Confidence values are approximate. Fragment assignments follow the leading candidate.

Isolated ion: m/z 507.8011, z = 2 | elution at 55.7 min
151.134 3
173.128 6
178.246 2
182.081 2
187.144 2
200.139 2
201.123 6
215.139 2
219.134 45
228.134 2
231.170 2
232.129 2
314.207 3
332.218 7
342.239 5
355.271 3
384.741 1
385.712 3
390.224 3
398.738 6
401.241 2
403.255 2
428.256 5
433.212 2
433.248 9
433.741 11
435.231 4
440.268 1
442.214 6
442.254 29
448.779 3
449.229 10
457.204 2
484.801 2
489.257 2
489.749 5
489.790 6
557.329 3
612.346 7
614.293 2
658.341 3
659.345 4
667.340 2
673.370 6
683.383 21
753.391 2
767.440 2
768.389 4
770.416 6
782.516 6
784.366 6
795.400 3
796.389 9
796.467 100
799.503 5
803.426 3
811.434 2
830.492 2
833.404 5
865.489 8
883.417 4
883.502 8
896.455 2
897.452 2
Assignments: y2+ = 219.134, y3+ = 332.218, y4+ = 403.255, b5+ = 612.346, b6+ = 683.383, b7+ = 796.467, b7++ = 398.738, b8+ = 883.502, b8++ = 442.254, y2-H2O+ = 201.123, y3-H2O+ = 314.207, b7-NH3++ = 390.224, b8-H2O+ = 865.489, b8-H2O++ = 433.248, b8-NH3++ = 433.741, int NL-CO = 200.139, int NL = 228.134
Peptide call: IRDNLAISL
Posterior probability: 0.99
Theoretical neutral mass: 1013.5869 Da
Explained intensity: 62%
Backbone bonds with an ion: 4 of 8
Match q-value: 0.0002
From protein: Ral GTPase-activating protein subunit alpha-2 (RALGAPA2, Q2PPJ7)
Stretches of unproven order: I1-L5

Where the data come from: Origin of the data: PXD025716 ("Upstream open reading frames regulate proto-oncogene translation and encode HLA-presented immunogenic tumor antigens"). Taxonomy: Homo sapiens. Recorded for this sample: material: CD34-enriched hematopoietic progenitor cells from mobilized blood; clinical group: benign (no hematological malignancy); extract: HLA class I peptides (W6/32 immunoaffinity); method: nano-LC-MS/MS, Orbitrap Fusion Lumos, CID, positive. The peptides under study were measured in the absence of a protease digestion step. Fragmentation mode: CID.